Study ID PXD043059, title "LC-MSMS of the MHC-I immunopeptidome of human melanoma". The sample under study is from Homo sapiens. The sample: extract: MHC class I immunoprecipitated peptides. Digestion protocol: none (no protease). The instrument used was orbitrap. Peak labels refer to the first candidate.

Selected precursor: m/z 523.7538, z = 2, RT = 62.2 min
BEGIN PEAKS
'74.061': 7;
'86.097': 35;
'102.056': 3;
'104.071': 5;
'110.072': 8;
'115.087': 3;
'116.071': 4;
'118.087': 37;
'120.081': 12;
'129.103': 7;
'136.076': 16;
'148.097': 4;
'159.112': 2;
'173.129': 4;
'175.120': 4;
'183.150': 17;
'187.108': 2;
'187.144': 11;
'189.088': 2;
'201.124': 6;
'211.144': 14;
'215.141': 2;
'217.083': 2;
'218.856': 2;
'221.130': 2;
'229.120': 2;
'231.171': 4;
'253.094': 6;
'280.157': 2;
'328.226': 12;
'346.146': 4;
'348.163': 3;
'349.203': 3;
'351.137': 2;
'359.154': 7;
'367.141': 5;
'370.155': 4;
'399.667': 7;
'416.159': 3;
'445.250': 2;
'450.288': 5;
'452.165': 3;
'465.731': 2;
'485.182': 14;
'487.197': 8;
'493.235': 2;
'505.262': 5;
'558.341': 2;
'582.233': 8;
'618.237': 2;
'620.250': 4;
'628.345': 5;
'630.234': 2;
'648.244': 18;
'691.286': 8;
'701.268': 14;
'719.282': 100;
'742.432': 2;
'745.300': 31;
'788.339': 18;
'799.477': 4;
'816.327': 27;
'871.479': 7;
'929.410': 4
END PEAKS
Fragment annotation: 118.087: y1+ +V; 231.171: y2+ +L; 328.226: y3+ +P; 370.155: b3+ +TMH; 485.182: b4+ +D; 648.244: b5+ +Y; 719.282: b6+ +A; 816.327: b7+ +P; 929.410: b8+ +L; 630.234: b5-H2O+; 701.268: b6-H2O+; 351.137: b6-H2O++; 399.667: b7-H2O++; 74.061: a1+; 620.250: a5+; 691.286: a6+; 788.339: a7+; 183.150: PL-CO internal; 211.144: PL internal; 253.094: HD internal; 416.159: HDY internal; 487.197: HDYA internal; 86.097: imm L/I; 110.072: imm H; 136.076: imm Y
Potential peptides:
1. TMHDYAPLV (prob. 99%)
Modifications: none
Formula: C47H71N11O14S
Monoisotopic mass: 1045.4903 Da
Bond coverage: 6 of 8
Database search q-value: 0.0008
Precursor neutral mass: 1045.493 Da
Order taken from the database: T1-H3